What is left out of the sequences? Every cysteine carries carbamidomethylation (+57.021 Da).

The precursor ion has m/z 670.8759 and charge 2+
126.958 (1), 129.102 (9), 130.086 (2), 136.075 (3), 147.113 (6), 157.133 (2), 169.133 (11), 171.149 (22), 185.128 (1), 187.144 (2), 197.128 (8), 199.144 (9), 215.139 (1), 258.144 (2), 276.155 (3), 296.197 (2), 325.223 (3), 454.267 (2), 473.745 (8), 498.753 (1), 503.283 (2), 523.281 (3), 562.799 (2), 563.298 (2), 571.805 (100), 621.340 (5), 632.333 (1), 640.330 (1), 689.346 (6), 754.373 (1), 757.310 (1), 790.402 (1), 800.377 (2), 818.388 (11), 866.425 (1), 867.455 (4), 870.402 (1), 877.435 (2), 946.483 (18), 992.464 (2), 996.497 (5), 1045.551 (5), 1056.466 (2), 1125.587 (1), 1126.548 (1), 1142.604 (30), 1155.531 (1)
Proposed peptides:
1. VVPVKEGENIEK [high, 99%]
Share of listed intensity explained: 89%
Cleavages seen: 9 of 11
Peptide ends: one end was not made by the enzyme
Stretches of unproven order: G7-E8, N9-I10
Assignments:
126.958 1 ?
129.102 9 y1-H2O
130.086 2 y1-NH3
136.075 3 ?
147.113 6 y1
157.133 2 ?
169.133 11 int VP-CO
171.149 22 a2
185.128 1 ?
187.144 2 ?
197.128 8 int VP
199.144 9 b2
215.139 1 ?
258.144 2 y2-H2O
276.155 3 y2
296.197 2 b3
325.223 3 int PVK
454.267 2 int PVKE
473.745 8 y8++
498.753 1 ?
503.283 2 y4
523.281 3 y9++
562.799 2 y10-H2O++
563.298 2 y10-NH3++
571.805 100 y10++
621.340 5 y11++
632.333 1 ?
640.330 1 int PVKEGE
689.346 6 y6
754.373 1 ?
757.310 1 ?
790.402 1 ?
800.377 2 y7-H2O
818.388 11 y7
866.425 1 ?
867.455 4 ?
870.402 1 ?
877.435 2 ?
946.483 18 y8
992.464 2 ?
996.497 5 ?
1045.551 5 y9
1056.466 2 ?
1125.587 1 y10-NH3
1126.548 1 ?
1142.604 30 y10
1155.531 1 ?

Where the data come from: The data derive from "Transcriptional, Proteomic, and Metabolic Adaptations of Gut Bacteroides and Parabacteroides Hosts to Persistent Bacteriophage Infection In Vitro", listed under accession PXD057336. Peptides were produced with trypsin as the protease. The spectra come from Orbitrap Exploris 480, and fragmentation was by HCD.